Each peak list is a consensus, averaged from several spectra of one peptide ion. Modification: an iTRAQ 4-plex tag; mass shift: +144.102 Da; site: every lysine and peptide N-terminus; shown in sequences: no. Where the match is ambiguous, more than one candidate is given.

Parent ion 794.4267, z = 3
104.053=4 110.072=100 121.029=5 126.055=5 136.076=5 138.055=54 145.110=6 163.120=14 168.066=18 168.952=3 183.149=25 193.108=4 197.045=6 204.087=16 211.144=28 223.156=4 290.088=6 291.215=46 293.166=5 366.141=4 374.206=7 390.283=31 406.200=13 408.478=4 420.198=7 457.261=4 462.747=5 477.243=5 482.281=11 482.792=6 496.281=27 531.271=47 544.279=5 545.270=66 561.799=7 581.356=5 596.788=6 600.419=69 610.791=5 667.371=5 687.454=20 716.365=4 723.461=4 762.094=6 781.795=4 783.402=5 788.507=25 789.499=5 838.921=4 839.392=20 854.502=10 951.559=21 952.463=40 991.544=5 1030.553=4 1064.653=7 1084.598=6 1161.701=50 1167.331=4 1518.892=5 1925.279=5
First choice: RSS(ph)QGVLHMPLYTSPIVK
Match probability: 0.50
Runners-up: RS(ph)SQGVLHMPLYTSPIVK, 0.45
Source protein: Hormone-sensitive lipase (Lipe, P54310) | Protein's organism: Mus musculus
What each peak is for the leading candidate: 104.053 immonium M; 110.072 immonium H; 136.076 immonium Y; 145.110 cleaved tag; 183.149 internal PL-CO; 211.144 internal PL; 291.215 y1; 293.166 b4-H3PO4++; 374.206 internal PLY; 390.283 y2; 420.198 b6++; 457.261 b3-H3PO4; 496.281 b8-H3PO4++; 545.270 b8++; 561.799 b9-H3PO4++; 581.356 y9++; 600.419 y4; 610.791 b9++; 687.454 y5; 788.507 y6; 789.499 y6 13C; 838.921 b13-H2O++; 839.392 b6; 854.502 b7-H3PO4; 951.559 y7; 952.463 b7; 991.544 b8-H3PO4; 1064.653 y8; 1161.701 y9

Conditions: Source species: Mus musculus. The peptide ions were fragmented by HCD.